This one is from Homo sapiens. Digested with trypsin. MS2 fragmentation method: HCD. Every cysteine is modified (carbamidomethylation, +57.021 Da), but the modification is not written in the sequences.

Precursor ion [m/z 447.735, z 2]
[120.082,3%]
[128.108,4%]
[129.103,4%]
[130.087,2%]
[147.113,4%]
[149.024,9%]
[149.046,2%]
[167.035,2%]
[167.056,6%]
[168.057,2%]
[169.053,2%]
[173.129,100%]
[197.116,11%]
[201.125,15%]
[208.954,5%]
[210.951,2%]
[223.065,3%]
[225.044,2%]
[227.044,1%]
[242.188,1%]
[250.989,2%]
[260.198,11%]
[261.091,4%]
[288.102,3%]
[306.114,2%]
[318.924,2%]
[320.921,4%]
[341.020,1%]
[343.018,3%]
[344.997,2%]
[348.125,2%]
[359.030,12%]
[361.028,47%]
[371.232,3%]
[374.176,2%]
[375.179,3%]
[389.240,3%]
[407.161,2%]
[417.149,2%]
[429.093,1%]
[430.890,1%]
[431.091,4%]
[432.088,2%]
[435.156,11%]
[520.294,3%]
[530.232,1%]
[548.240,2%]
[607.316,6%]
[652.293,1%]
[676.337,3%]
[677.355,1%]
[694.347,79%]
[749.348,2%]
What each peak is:
147.113,y1 +K
260.198,y2 +L
389.240,y3 +E
607.316,y5 +SM
694.347,y6 +S
201.125,b2 +SI
129.103,y1-H2O
130.087,y1-NH3
242.188,y2-H2O
371.232,y3-H2O
676.337,y6-H2O
173.129,a2
261.091,internal-ME
288.102,internal-SSM-H2O
306.114,internal-SSM
348.125,internal-SME
374.176,internal-MEL
435.156,internal-SSME
Match: SISSMELK (prob. 0.99)
Elemental formula: C37H67N9O14S | Monoisotopic mass: 893.4528 Da | Explained intensity: 63% | From protein: Protein c-Fos (FOS, P01100) | Order taken from the database: S1-I2, S4-M5